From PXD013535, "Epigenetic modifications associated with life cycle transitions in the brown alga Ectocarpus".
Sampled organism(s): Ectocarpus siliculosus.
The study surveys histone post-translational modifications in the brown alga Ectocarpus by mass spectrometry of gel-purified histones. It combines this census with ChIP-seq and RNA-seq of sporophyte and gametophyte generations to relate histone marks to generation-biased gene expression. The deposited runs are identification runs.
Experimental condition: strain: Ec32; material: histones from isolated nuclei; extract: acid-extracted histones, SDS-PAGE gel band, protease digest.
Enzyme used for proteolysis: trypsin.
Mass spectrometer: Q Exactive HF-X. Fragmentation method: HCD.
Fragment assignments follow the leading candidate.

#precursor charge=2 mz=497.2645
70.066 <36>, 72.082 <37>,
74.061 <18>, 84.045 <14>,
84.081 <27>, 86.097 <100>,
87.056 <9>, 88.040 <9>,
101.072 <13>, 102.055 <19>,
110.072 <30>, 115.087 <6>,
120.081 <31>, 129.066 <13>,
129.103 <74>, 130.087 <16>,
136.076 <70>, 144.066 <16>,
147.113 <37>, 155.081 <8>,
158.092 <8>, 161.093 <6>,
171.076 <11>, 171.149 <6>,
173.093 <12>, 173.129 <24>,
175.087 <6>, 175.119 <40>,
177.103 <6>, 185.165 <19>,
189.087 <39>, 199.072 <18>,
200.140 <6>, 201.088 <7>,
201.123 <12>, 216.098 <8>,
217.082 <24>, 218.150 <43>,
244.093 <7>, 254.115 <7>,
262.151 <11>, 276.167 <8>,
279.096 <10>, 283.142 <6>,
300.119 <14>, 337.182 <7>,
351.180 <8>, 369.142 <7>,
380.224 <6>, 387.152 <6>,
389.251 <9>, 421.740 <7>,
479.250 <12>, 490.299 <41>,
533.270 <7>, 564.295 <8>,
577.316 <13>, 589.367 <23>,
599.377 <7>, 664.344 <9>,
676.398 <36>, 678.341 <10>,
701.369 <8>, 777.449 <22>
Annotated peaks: 175.119 -> y1 +R, 276.167 -> y2 +T, 389.251 -> y3 +L, 490.299 -> y4 +T, 589.367 -> y5 +V, 676.398 -> y6 +S, 777.449 -> y7 +T, 217.082 -> b2 +DT, 158.092 -> y1-NH3, 380.224 -> y7-H2O^2+, 199.072 -> b2-H2O, 300.119 -> b3-H2O, 387.152 -> b4-H2O, 88.040 -> a1, 189.087 -> a2, 72.082 -> immonium V, 74.061 -> immonium T, 86.097 -> immonium L/I
Call: DTTSVTLTR
Probability: 99%
Modifications: none
Error: +0.6 ppm
Explained intensity: 39%
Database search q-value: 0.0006
Observed mass: 992.514 Da